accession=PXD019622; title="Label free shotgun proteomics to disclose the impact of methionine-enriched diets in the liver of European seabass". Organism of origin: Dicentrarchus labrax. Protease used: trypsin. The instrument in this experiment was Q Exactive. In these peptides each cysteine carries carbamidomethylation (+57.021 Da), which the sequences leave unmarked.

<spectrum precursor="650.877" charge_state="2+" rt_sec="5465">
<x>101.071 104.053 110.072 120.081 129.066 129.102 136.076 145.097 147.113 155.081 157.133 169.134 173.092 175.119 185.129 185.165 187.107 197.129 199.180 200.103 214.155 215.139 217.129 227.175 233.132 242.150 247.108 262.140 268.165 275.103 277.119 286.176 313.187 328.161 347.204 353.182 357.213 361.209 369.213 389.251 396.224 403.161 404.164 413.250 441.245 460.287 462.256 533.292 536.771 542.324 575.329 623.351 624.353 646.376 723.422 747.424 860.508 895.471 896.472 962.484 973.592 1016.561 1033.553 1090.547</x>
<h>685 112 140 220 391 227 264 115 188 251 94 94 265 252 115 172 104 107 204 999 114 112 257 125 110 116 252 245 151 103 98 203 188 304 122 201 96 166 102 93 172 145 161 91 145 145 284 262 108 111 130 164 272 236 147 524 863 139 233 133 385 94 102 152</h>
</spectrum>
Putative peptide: GAAQILTLATVDK (99%)
Mods: none
Chemical formula: C57H101N15O19
Theoretical neutral mass: 1299.7398 Da
Species: Dicentrarchus labrax
Order taken from the database: G1-A2
Identified fragments: 101.071 -> a(2), 129.066 -> b(2), 129.102 -> y(1)-H2O, 145.097 -> internal-AT-CO, 147.113 -> y(1), 155.081 -> internal-AT-H2O, 157.133 -> internal-LA-CO, 173.092 -> internal-AT, 185.129 -> internal-LA, 197.129 -> internal-LT-H2O, 199.180 -> internal-IL-CO, 200.103 -> b(3), 214.155 -> internal-QI-CO, 215.139 -> internal-LT, 227.175 -> internal-IL, 242.150 -> internal-QI, 262.140 -> y(2), 268.165 -> internal-TLA-H2O, 286.176 -> internal-TLA, 313.187 -> internal-AQI, 328.161 -> b(4), 361.209 -> y(3), 413.250 -> a(5), 441.245 -> b(5), 462.256 -> y(4), 533.292 -> y(5), 542.324 -> y(10)-H2O++, 646.376 -> y(6), 747.424 -> y(7), 860.508 -> y(8), 973.592 -> y(9)